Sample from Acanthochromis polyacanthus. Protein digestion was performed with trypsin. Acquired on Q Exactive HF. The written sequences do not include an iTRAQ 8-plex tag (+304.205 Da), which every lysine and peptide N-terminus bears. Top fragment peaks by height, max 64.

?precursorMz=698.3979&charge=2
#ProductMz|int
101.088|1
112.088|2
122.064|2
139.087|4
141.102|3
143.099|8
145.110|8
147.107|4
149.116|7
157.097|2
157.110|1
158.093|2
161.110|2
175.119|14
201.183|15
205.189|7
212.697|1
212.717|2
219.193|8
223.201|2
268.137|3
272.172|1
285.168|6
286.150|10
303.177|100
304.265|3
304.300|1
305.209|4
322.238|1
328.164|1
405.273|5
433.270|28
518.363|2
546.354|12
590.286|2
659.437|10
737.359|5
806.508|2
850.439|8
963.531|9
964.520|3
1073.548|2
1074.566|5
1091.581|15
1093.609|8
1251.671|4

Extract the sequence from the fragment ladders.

Charge 2+ and m/z 698.3979 put the neutral mass of the precursor at 1394.781 Da.

y ladder from the C-terminus, baseline water + proton = 19.018:
y1 175.119: +156.101 = R
y2 303.177: +128.058 = Q
y? 590.286: +287.109 = tentatively T + W, order unknown
y? 737.359: +147.073 = F
y? 850.439: +113.080 = L/I
y? 963.531: +113.092 = L/I
Gap from the last y ion to MH+: 432.26 = Q with the terminal +304.21

From a start of one proton (1.007), the b ions read from the N-terminal end:
b1 433.270: +432.263 = Q with the terminal +304.21
b2 546.354: +113.084 = L/I
b3 659.437: +113.083 = L/I
b4 806.508: +147.071 = F
b? 1093.609: +287.101 = a gap, left open
Final b -> MH+ less water: 284.17 = tentatively Q + R, order unknown

Together the steps give QLLF[gap 287.101]QR, with each open stretch written as its mass. Any L could be I.

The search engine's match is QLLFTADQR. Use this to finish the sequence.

TAD weighs 287.112, for the gap of 287.101.
Total: 1394.782 Da calculated, 1394.781 Da from the precursor.

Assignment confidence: 99%
Peak labels: {"112.088": "immonium R-NH3", "158.093": "y1-NH3", "175.119": "y1", "285.168": "y2-H2O", "286.150": "y2-NH3", "303.177": "y2", "305.209": "whole tag", "405.273": "a1", "433.270": "b1", "518.363": "a2", "546.354": "b2", "590.286": "y5", "659.437": "b3", "737.359": "y6", "806.508": "b4", "850.439": "y7", "963.531": "y8", "1093.609": "b7"}